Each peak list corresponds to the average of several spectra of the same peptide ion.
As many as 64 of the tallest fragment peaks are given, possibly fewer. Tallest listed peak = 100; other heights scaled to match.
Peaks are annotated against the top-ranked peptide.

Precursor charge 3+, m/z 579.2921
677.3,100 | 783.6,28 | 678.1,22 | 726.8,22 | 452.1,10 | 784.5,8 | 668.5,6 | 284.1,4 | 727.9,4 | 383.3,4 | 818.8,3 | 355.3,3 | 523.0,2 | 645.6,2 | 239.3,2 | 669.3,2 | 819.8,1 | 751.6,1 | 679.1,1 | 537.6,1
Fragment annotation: 284.1: b3, 355.3: a4, 383.3: b4, 452.1: y12+++, 668.5: y12-H2O++, 677.3: y12++, 726.8: y13++, 783.6: y14++, 818.8: y15++
Match: VALVPTM[Oxidation]GNLHDGHMK
ID confidence: uncertain, 45%
Alternative assignments: VALVPTMGNLHDGHM[Oxidation]K (uncertain, 40%)
The site of the modification is ambiguous.
From protein: Pantothenate synthetase (panC, P31663)

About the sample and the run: Origin (species): Escherichia coli. Fragmented using CID. Fragment masses are of low resolution, good to about 0.5 m/z.